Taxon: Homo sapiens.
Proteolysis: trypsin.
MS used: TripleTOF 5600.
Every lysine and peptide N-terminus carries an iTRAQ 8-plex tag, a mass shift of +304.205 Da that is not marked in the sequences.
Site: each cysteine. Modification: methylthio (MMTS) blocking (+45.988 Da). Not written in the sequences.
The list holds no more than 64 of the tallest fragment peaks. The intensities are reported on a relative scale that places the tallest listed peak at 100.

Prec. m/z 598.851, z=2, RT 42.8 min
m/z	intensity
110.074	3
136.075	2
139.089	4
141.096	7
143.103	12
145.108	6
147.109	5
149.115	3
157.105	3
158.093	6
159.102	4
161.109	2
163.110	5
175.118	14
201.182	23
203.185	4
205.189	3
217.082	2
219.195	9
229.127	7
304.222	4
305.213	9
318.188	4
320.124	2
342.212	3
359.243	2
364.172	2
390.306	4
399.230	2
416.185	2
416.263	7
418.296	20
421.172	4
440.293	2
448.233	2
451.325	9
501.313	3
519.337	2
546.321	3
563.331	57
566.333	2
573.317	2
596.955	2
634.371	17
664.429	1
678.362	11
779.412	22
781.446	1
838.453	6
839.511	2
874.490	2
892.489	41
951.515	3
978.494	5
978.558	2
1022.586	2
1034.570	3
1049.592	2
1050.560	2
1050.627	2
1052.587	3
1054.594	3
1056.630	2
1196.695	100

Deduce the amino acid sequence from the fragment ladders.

The neutral mass of the precursor (m/z 598.851, 2+) is 1195.687 Da.

y series, C-terminal end first, starting from the mass of water plus a proton (19.018):
y1 175.118: +156.100 = R
y3 359.243: +184.125 = a gap that could be A + L/I
y4 416.263: +57.020 = G
y5 563.331: +147.068 = F
y6 678.362: +115.031 = D
y7 779.412: +101.050 = T
Going from the last y ion to the whole peptide (MH+): 417.28 = L/I with the terminal +304.21

b series, read from the N-terminus, beginning at a proton (1.007):
b1 418.296: +417.289 = L/I with the terminal +304.21
b2 519.337: +101.041 = T
b3 634.371: +115.034 = D
b4 781.446: +147.075 = F
b5 838.453: +57.007 = G
b7 1022.586: +184.133 = a gap that could be A + L/I
MH+ less water exceeds the last b ion by 156.10, corresponding to R

Sequence with mass gaps: LTDFG<gap 184.133>R. L stands for leucine or isoleucine, which have the same mass.

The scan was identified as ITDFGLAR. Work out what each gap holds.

LA accounts for the 184.133 gap (calc. 184.121).
Whole peptide: calculated 1195.687 Da, measured 1195.687.

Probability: 99%
Peak assignments:
mz,ion
158.093,y1-NH3+
175.118,y1+
229.127,y2-NH3+
305.213,cleaved tag
320.124,internal DFG
342.212,y3-NH3+
359.243,y3+
390.306,a1+
399.230,y4-NH3+
416.263,y4+
418.296,b1+
421.172,internal TDFG
519.337,b2+
563.331,y5+
634.371,b3+
678.362,y6+
779.412,y7+
781.446,b4+
838.453,b5+
1022.586,b7+
1196.695,p+